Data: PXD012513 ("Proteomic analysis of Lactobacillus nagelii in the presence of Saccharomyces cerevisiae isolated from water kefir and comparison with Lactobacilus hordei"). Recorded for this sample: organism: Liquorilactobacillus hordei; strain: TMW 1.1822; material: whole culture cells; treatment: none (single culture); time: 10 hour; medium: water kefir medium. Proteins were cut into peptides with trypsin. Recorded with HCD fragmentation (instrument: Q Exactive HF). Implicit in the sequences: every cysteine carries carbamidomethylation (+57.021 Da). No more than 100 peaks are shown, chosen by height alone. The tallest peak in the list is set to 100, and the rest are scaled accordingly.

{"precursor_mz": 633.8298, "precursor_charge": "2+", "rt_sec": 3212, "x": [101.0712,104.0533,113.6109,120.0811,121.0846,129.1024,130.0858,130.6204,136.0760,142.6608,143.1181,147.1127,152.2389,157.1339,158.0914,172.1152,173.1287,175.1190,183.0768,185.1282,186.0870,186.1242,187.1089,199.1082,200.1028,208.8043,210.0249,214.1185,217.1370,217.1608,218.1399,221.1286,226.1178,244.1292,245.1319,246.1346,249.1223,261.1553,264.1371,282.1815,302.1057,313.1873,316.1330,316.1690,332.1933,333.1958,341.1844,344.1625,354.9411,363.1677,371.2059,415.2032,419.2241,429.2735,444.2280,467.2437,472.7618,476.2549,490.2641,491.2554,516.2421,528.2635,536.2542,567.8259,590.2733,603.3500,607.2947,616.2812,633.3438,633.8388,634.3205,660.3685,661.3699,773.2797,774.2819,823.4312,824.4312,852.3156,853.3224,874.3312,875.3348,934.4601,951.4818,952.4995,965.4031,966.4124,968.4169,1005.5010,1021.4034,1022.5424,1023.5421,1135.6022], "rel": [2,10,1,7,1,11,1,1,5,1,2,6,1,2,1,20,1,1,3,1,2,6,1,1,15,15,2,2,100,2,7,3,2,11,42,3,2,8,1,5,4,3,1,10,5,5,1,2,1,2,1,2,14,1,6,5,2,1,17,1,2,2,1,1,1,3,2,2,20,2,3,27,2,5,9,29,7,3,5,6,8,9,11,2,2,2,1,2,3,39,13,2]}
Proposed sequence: MIAQYGIASANK
Chance of being right: 99%
PTMs: none
Chemical formula: C55H91N15O17S
Theoretical neutral mass: 1265.6438 Da
Intensity explained: 70%
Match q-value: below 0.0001
Protein: NH(3)-dependent NAD(+) synthetase (nadE, A0A3Q8CX52)
Position in protein: 144-155
Protein's organism: Liquorilactobacillus hordei
Annotated peaks:
147.1127,y1
261.1553,y2
332.1933,y3
419.2241,y4
490.2641,y5
603.3500,y6
660.3685,y7
823.4312,y8
951.4818,y9
476.2549,y9++
1022.5424,y10
1135.6022,y11
245.1319,b2
316.1690,b3
444.2280,b4
607.2947,b5
129.1024,y1-H2O
130.0858,y1-NH3
244.1292,y2-NH3
934.4601,y9-NH3
467.2437,y9-H2O++
1005.5010,y10-NH3
590.2733,b5-NH3
217.1370,a2
157.1339,int(IA-CO)
158.0914,int(AN-CO)
185.1282,int(IA)
186.0870,int(AN)
200.1028,int(AQ)
313.1873,int(IAQ)
363.1677,int(AQY)
101.0712,imm(Q)
104.0533,imm(M)
136.0760,imm(Y)
218.1399,a2 iso1
246.1346,b2 iso1
661.3699,y7 iso1
824.4312,y8 iso1
1023.5421,y10 iso1